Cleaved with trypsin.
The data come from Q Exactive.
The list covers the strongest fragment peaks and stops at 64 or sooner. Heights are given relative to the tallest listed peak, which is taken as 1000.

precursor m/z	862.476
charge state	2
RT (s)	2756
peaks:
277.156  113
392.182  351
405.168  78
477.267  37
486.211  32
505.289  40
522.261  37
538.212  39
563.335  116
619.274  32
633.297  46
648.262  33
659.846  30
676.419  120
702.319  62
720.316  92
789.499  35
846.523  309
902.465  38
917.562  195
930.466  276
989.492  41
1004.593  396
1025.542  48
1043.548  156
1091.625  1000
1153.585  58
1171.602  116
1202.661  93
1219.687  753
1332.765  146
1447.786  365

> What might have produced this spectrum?
YLDLQSSAGLLGFAIR
Confidence: high

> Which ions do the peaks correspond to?
277.156 b2
392.182 b3
563.335 y5
676.419 y6
789.499 y7
846.523 y8
917.562 y9
1004.593 y10
1091.625 y11
1202.661 y12-NH3
1219.687 y12
1332.765 y13
1447.786 y14

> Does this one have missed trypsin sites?
It has none.

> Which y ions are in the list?
y5, y6, y7, y8, y9, y10, y11, y12, y13 and y14.